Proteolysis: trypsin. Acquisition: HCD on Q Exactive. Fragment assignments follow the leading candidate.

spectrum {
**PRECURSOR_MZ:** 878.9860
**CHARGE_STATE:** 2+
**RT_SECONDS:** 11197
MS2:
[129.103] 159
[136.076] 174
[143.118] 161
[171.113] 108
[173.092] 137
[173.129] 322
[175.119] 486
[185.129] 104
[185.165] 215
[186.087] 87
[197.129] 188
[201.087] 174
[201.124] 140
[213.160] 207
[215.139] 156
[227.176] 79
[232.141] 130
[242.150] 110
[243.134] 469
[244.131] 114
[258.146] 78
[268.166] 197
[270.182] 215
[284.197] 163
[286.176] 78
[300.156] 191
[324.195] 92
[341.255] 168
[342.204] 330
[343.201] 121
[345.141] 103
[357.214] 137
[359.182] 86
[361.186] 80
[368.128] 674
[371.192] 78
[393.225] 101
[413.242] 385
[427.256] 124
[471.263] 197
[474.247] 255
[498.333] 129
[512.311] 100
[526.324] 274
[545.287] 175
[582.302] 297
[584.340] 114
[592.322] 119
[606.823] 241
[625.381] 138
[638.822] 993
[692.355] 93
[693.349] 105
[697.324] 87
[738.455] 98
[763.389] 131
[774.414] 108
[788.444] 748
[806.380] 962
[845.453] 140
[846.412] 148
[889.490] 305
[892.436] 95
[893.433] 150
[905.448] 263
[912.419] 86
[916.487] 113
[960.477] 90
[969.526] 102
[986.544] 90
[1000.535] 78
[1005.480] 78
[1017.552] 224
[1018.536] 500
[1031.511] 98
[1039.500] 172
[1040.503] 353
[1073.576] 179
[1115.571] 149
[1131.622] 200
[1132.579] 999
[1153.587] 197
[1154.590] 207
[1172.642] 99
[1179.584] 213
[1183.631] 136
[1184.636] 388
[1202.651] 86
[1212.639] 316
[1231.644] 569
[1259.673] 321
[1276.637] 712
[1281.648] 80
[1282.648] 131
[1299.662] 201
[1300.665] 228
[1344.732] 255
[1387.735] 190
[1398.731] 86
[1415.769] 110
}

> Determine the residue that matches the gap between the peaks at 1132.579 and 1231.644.
The spacing of 99.065 matches valine (V), whose residue mass is 99.068.

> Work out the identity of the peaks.
175.119 (y(1) +R); 393.225 (y(3) +AF); 592.322 (y(5) +AQ); 788.444 (y(7) +PV); 889.490 (y(8) +T); 1017.552 (y(9) +Q); 1132.579 (y(10) +D); 1231.644 (y(11) +V); 1344.732 (y(12) +L); 1415.769 (y(13) +A); 243.134 (b(2) +LE); 342.204 (b(3) +V); 413.242 (b(4) +A); 526.324 (b(5) +L); 969.526 (b(9)); 1398.731 (y(13)-NH3); 324.195 (b(3)-H2O); 215.139 (a(2)); 498.333 (a(5)); 268.166 (int(PVA)); 284.197 (int(VAL)); 300.156 (int(EVA)); 345.141 (int(DQT))

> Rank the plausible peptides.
{"LEVALVDQTPVAQAFR": "99%"}
Apparently also in the isolation window: ITAAVDPDLELAAIADR (2+, m/z 877.47): 286.176 (b(3)); 357.214 (b(4)); 361.186 (y(3)); 1183.631 (y(11))